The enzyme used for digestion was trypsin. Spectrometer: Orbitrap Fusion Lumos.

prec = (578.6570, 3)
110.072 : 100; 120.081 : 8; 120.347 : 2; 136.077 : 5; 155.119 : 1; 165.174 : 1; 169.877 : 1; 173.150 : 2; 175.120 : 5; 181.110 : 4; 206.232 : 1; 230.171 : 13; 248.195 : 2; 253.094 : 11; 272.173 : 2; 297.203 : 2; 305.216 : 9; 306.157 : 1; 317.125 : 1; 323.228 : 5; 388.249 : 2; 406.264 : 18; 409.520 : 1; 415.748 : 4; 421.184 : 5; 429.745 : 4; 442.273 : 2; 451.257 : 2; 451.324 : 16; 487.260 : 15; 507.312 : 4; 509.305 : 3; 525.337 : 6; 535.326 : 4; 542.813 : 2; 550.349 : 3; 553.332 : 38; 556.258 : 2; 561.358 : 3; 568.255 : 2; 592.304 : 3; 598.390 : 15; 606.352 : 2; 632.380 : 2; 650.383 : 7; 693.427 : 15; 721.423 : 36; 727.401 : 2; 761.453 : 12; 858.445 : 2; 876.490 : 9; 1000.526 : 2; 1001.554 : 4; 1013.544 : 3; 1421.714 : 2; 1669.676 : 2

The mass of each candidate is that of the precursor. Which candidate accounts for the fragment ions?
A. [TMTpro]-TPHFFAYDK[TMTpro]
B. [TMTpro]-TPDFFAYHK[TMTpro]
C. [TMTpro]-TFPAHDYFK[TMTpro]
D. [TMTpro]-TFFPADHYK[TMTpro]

Final answer: C, [TMTpro]-TFPAHDYFK[TMTpro].

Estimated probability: 0.99
Peak identities: 110.072 is imm. H; 120.081 is imm. F; 136.077 is imm. Y; 253.094 is HD internal; 305.216 is tag ion; 306.157 is PAH internal; 406.264 is b_1; 421.184 is PAHD internal; 429.745 is b_5²⁺; 451.324 is y_1; 487.260 is b_6²⁺; 525.337 is a_2; 535.326 is b_2-H2O; 553.332 is b_2; 598.390 is y_2; 632.380 is b_3-H2O; 650.383 is b_3; 693.427 is a_4; 721.423 is b_4; 761.453 is y_3; 876.490 is y_4; 1013.544 is y_5